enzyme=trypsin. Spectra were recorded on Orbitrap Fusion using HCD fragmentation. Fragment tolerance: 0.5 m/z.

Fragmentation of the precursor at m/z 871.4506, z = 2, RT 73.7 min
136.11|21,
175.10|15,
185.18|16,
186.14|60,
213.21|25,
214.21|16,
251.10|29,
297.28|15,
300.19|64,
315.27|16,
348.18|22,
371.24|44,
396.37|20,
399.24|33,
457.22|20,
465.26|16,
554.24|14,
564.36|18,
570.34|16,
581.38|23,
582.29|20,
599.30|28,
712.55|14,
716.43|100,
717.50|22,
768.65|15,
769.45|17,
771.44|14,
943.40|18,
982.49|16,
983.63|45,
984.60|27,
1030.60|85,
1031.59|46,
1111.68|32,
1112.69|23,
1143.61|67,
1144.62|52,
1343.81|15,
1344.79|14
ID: GQNVTVISNLPEDDIK
ID confidence: 0.90
Calculated mass: 1740.8894 Da
Precursor mass error: -1.6 ppm
Cleavages seen: 7 of 15
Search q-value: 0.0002
Measured neutral mass: 1740.887 Da
Residues the ladder does not order: G1-Q2, T5-V6, N9-L10, P11-K16
What each peak is: 186.14 (b2), 300.19 (b3), 371.24 (a4), 399.24 (b4), 581.38 (b6-H2O), 599.30 (b6), 712.55 (b7), 716.43 (y6), 717.50 (y6 M+1), 771.44 (a8), 943.40 (y8), 1030.60 (y9), 1031.59 (y9 M+1), 1143.61 (y10), 1144.62 (y10 M+1), 1343.81 (y12), 1344.79 (y12 M+1)